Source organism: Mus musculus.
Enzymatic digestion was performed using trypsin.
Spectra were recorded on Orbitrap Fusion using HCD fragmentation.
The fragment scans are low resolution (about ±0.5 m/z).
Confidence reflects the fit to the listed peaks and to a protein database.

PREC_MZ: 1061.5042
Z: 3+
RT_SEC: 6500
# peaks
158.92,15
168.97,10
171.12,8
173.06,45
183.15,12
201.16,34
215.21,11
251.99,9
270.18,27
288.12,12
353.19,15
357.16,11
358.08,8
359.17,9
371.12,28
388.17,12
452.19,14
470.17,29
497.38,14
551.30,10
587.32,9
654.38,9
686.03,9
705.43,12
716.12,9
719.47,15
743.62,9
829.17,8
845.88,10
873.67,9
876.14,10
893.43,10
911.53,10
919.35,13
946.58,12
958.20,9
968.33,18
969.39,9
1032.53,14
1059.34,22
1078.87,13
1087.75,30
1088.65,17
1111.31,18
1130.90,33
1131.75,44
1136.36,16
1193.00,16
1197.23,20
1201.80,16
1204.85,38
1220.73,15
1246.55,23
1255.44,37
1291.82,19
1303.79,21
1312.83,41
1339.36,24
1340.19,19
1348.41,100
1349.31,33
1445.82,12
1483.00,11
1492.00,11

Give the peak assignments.
173.06 [a2], 183.15 [b2-H2O], 201.16 [b2], 270.18 [b3-H2O], 288.12 [b3], 371.12 [b4-H2O or y3-NH3], 388.17 [y3], 470.17 [b5-H2O], 719.47 [y6 or b14++], 873.67 [y15++], 919.35 [y8], 1032.53 [y9], 1059.34 [y18++], 1087.75 [y19++], 1130.90 [y20++], 1204.85 [y21++], 1255.44 [y22++], 1303.79 [y23-H2O++], 1312.83 [y23++], 1348.41 [y24++], 1445.82 [y12], 1492.00 [y27++]

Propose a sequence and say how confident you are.
SISTVADTFSGNEQNDAHEFLSLCLDQLK (prob. 99%)

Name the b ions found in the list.
b2 and b3.